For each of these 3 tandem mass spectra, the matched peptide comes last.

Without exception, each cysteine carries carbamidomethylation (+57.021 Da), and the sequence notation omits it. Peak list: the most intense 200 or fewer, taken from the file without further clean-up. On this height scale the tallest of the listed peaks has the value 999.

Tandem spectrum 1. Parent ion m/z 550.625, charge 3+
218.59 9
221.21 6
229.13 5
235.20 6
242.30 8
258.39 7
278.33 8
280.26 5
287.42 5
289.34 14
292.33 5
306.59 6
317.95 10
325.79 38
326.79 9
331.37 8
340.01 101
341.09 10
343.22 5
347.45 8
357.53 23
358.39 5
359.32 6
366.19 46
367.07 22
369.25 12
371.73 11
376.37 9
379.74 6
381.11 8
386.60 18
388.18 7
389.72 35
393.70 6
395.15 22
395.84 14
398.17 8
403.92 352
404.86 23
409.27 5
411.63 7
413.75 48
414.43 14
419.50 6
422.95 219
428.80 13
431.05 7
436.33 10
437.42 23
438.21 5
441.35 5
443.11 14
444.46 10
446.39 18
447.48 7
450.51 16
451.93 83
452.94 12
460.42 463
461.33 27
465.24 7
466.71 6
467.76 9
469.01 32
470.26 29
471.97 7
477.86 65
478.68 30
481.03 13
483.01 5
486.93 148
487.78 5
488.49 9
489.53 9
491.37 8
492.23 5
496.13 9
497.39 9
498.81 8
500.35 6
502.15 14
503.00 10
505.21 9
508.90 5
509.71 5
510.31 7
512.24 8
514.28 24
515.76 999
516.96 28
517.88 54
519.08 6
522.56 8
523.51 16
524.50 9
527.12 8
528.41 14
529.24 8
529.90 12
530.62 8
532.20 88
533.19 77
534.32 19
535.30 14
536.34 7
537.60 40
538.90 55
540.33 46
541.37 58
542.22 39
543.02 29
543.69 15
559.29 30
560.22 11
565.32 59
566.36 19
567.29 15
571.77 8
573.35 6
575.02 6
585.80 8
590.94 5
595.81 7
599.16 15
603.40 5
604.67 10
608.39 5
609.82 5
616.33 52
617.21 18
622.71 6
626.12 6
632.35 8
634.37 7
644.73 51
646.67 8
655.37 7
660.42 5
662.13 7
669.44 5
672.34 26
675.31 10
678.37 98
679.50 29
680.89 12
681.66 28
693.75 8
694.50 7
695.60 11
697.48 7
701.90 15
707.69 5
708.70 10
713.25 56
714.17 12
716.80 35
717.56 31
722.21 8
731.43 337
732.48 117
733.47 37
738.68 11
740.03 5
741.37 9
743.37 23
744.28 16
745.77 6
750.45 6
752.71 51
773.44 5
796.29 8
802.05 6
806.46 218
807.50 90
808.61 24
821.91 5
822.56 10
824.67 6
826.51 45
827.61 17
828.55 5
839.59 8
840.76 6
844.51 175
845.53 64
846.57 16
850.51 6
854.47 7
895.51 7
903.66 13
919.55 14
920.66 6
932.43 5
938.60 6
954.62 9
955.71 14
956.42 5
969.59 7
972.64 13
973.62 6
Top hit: AHVQEIQIN[+0.9840]GGNVAAK
Probability correct: 95%
Matched intensity: 44%
Protein match: Ribosomal_protein_L3_-_putative (LINF_320038800, A0A6L0XSA3)
Neutral mass: 1648.853 Da
Order taken from the database: A1-E5, G11-K16
Peak assignments: 559.29 y6, 616.33 y7, 731.43 y8, 366.19 y8^2, 844.51 y9, 422.95 y9^2, 486.93 y10^2, 565.32 b5, 678.37 b6, 340.01 b6^2, 806.46 b7, 403.92 b7^2, 460.42 b8^2, 517.88 b9^2, 541.37 y6-18, 560.22 y6 isotope, 566.36 b5 isotope, 617.21 y7 isotope, 679.50 b6 isotope, 732.48 y8 isotope, 807.50 b7 isotope, 845.53 y9 isotope

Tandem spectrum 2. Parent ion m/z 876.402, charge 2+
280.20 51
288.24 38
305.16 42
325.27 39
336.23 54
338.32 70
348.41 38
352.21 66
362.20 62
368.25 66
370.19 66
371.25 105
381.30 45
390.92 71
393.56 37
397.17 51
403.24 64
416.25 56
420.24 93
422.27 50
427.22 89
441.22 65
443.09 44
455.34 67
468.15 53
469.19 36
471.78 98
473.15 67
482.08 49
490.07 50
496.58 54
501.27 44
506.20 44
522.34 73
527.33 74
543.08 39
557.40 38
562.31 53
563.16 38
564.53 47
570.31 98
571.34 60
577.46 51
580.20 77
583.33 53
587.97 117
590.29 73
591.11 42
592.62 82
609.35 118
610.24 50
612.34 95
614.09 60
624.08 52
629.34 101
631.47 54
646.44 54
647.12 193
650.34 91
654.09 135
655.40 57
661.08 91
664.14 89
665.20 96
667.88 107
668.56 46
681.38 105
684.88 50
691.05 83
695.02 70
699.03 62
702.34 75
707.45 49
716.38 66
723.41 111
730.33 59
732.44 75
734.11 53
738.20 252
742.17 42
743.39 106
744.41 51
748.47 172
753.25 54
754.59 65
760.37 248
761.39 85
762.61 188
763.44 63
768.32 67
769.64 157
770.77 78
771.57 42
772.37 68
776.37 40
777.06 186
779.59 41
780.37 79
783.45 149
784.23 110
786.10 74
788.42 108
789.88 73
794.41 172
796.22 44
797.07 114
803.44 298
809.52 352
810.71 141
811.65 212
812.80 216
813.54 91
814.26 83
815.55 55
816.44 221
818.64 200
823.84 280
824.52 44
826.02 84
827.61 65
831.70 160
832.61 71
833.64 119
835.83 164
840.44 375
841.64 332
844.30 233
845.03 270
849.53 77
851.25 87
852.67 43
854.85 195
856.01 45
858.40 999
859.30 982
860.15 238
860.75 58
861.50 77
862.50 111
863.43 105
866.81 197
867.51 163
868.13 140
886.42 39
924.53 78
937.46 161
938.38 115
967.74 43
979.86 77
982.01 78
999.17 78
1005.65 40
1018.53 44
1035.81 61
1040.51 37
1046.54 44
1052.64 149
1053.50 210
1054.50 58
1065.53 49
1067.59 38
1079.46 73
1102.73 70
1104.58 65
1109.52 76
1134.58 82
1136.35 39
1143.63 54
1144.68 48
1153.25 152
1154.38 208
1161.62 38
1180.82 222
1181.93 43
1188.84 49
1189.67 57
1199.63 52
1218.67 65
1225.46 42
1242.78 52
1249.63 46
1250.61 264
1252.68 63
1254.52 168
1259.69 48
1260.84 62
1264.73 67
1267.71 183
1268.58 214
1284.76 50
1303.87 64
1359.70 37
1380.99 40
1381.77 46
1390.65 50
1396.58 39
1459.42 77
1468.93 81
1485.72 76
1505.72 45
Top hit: EGPSLNTDGAAESEFAR at M+1
Probability correct: 99%
Matched intensity: 13%
Protein match: Hypothetical_protein_-_conserved (LINF_200008500, A0A6L0XCM5)
Neutral mass: 1750.789 Da (M+1 peak)
Order taken from the database: G2-S4, N6-T7, G9-A10, E14-F15, A16-R17
Peak assignments: 522.34 y4, 609.35 y5, 738.20 y6, 809.52 y7, 937.46 y9, 1052.64 y10, 1267.71 y12, 691.05 y13^2, 811.65 y16^2, 371.25 b4, 814.26 b8, 1505.72 b15, 580.20 b6-18, 681.38 b7-18, 570.31 a6, 866.81 prec-18^2, 610.24 y5 isotope, 810.71 y7 isotope, 938.38 y9 isotope

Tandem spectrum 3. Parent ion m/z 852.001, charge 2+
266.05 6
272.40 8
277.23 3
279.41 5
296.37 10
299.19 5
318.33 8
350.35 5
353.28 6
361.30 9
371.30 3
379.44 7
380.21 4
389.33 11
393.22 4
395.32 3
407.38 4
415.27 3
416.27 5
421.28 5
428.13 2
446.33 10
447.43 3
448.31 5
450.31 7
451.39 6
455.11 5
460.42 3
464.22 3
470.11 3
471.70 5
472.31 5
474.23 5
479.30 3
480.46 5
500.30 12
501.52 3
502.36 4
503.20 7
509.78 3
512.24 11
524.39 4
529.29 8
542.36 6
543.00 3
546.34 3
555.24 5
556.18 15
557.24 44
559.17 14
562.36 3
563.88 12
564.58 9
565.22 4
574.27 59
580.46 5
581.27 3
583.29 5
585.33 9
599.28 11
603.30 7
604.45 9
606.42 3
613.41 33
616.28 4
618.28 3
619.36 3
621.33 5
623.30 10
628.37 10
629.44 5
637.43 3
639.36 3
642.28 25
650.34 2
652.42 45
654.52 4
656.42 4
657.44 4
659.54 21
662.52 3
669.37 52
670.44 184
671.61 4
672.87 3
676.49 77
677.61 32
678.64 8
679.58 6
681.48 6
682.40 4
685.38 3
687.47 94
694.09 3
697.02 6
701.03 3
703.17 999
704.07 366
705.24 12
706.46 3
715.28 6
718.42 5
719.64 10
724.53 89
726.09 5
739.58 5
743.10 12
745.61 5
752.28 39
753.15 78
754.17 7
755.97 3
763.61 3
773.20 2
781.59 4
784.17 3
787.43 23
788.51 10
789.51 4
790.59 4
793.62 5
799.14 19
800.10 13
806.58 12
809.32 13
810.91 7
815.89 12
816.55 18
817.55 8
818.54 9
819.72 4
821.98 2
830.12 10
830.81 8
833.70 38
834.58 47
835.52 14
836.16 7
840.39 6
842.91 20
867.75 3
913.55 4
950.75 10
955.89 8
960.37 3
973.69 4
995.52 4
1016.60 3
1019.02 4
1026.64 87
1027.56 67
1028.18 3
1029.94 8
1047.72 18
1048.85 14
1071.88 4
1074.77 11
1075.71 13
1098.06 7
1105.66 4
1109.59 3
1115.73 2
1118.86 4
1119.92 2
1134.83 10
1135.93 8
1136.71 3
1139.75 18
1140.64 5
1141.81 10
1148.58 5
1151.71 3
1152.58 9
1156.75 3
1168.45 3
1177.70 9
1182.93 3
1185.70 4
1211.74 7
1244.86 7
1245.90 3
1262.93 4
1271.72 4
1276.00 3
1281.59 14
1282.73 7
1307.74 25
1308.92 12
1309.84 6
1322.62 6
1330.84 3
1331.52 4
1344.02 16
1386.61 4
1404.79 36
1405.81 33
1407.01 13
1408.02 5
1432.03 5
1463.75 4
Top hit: VVVPPALPLSTPATSPR at M+1
Probability correct: 99%
Matched intensity: 37%
Protein match: Hypothetical_protein_-_conserved (LINF_310012600, A0A6L0XVN2)
Neutral mass: 1701.987 Da (M+1 peak)
Order taken from the database: P5-L7, P8-R17
Peak assignments: 1026.64 y10, 1307.74 y13, 1404.79 y14, 703.17 y14^2, 676.49 b7, 677.61 b7 isotope, 1027.56 y10 isotope, 1308.92 y13 isotope, 1405.81 y14 isotope

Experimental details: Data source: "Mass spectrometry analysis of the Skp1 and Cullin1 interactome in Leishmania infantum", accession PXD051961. Source species: Leishmania infantum. Conditions of this sample: material: promastigote cells; genotype: 3xmyc-mCherry::SKP1 tagged; treatment: anti-myc pull-down, bait SKP1; extract: anti-myc immunoprecipitate, on-bead tryptic digest. Proteolysis: trypsin. The instrument was LTQ Orbitrap Velos, and the fragmentation method was CID. Fragment masses are of low resolution, good to about 0.5 m/z.